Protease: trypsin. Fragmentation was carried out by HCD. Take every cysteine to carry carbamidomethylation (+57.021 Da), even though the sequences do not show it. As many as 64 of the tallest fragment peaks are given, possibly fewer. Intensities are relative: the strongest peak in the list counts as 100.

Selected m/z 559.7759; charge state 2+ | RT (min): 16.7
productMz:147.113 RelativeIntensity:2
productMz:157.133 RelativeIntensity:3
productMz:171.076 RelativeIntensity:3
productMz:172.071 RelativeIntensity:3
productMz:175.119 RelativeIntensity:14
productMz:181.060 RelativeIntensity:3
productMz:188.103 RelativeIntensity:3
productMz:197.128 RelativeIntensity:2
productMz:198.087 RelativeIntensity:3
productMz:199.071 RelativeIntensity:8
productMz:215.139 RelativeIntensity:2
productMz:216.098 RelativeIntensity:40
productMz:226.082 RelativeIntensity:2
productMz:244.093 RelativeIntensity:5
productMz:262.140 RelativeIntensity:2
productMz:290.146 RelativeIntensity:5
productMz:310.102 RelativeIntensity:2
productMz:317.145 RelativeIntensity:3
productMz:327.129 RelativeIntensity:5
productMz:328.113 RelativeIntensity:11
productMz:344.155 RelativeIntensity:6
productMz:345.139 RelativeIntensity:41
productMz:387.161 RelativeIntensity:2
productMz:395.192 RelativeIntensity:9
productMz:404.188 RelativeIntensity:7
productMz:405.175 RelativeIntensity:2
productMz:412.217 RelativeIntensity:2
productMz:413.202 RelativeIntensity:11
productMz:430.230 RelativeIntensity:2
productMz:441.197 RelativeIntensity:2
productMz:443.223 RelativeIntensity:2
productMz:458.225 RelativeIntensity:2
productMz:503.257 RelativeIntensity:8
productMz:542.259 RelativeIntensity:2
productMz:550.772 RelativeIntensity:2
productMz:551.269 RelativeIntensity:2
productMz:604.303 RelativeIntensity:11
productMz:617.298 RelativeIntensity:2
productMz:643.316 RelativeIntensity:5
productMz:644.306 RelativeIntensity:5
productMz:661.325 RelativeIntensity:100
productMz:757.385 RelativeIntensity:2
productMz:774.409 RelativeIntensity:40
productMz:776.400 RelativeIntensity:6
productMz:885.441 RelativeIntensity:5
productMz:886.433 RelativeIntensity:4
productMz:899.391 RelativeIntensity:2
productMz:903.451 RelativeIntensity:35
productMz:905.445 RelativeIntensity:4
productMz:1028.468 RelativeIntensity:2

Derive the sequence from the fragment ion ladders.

With m/z 559.7759 and charge 2+, the precursor has a neutral mass of 1117.537 Da.

y ladder (C-terminus first), start = water + proton (19.018):
y1 175.119: +156.101 = R
y2 290.146: +115.027 = D
y3 404.188: +114.042 = N
y4 503.257: +99.069 = V
y5 604.303: +101.046 = T
y6 661.325: +57.022 = G
y7 774.409: +113.084 = L/I
y8 903.451: +129.042 = tentatively E
Final y -> MH+: 215.09 = perhaps N + T, or Q + S (order unknown)

b ladder (N-terminus first), start = proton (1.007):
b2 216.098: +215.091 = perhaps N + T, or Q + S (order unknown)
b3 345.139: +129.041 = tentatively E
b4 458.225: +113.086 = L/I

That gives (215.091 Da)(129.041 Da)LGTVNDR; these steps do not settle the rest. Mass does not tell L from I, so L stands for either.

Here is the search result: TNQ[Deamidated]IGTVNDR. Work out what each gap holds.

215.091 = TN (calculated 215.091)
129.041 = Q[Deamidated] (calculated 129.043)
Whole peptide: calculated 1117.536 Da, measured 1117.537.

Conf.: 0.99
Matched peaks:
- 175.119: y1
- 188.103: a2
- 198.087: b2-H2O
- 199.071: b2-NH3
- 216.098: b2
- 244.093: int NQ[Deamidated]
- 290.146: y2
- 317.145: a3
- 327.129: b3-H2O
- 328.113: b3-NH3
- 345.139: b3
- 387.161: y3-NH3
- 404.188: y3
- 430.230: a4
- 441.197: b4-NH3
- 443.223: y8-H2O²⁺
- 458.225: b4
- 503.257: y4
- 550.772: precursor-H2O²⁺
- 551.269: precursor-H2O²⁺ 13C
- 604.303: y5
- 643.316: y6-H2O
- 661.325: y6
- 757.385: y7-NH3
- 774.409: y7
- 885.441: y8-H2O
- 886.433: y8-NH3
- 903.451: y8